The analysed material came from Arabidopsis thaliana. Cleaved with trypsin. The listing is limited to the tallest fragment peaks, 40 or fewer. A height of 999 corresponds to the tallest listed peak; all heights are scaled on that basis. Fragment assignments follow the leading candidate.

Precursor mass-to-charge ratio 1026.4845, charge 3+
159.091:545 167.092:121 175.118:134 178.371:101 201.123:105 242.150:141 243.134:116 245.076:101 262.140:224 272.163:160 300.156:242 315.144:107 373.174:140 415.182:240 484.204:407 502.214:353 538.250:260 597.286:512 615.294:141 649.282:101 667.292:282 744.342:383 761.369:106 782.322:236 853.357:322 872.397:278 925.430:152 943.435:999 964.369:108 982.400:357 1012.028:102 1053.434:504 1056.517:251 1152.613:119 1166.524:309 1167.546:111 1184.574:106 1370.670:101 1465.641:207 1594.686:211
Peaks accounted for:
262.140 → y2 +DK
538.250 → y4 +FE
667.292 → y5 +E
782.322 → y6 +D
853.357 → y7 +A
982.400 → y8 +E
1053.434 → y9 +A
1166.524 → y10 +L
1465.641 → y13 +GNQ
1594.686 → y14 +E
1167.546 → y20²⁺
300.156 → b2 +(cam)-IE
415.182 → b3 +D
502.214 → b4 +S
615.294 → b5 +I
744.342 → b6 +E
872.397 → b7 +Q
943.435 → b8 +A
1056.517 → b9 +I
1184.574 → b10 +Q
1370.670 → b11 +W
373.174 → y3-H2O
649.282 → y5-H2O
484.204 → b4-H2O
597.286 → b5-H2O
925.430 → b8-H2O
272.163 → a2
201.123 → internal-SI
242.150 → internal-IQ
243.134 → internal-IE
245.076 → internal-ED
315.144 → internal-QW
159.091 → immonium W
Ranking:
1) (cam)-IEDSIEQAIQWLEGNQLAEADEFEDK (confidence 0.75)
Observed mass: 3076.432 Da